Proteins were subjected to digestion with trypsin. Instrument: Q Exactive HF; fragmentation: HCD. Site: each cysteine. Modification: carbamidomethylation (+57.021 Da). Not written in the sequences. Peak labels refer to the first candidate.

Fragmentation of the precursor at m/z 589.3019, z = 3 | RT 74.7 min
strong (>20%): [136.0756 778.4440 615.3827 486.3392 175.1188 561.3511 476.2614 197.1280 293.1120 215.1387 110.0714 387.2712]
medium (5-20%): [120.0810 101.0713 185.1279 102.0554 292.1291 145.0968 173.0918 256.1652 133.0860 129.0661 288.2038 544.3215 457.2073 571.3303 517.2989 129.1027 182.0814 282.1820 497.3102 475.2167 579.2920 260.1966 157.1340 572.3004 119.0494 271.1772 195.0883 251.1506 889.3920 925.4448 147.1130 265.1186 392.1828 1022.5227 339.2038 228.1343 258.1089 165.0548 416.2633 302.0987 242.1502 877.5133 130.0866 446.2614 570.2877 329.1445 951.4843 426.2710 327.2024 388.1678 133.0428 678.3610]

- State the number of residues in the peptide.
  Peptide length = 16 residues.

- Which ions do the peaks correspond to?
  imm(Q): 101.07
imm(E): 102.06
imm(Y): 136.08
a2+: 145.10
int LA-CO: 157.13
b2+: 173.09
y1+: 175.12
int LA: 185.13
int QL: 242.15
int YE-CO: 265.12
y2-NH3+: 271.18
y2+: 288.20
int YE: 293.11
int ADD: 302.10
b4-H2O+: 329.14
y3+: 387.27
int VYE: 392.18
b5-H2O+: 457.21
b5+: 475.22
y4+: 486.34
b6-H2O+: 570.29
y5+: 615.38
y6+: 778.44
y7+: 877.51
b9+: 889.39

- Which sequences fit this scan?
  TASSQLADDVYEVVLR
Assignment confidence: 99%
Could also be: -

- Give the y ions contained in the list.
  y1, y2, y3, y4, y5, y6 and y7.

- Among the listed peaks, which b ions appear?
  b2, b5 and b9.

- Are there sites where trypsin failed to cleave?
  Zero.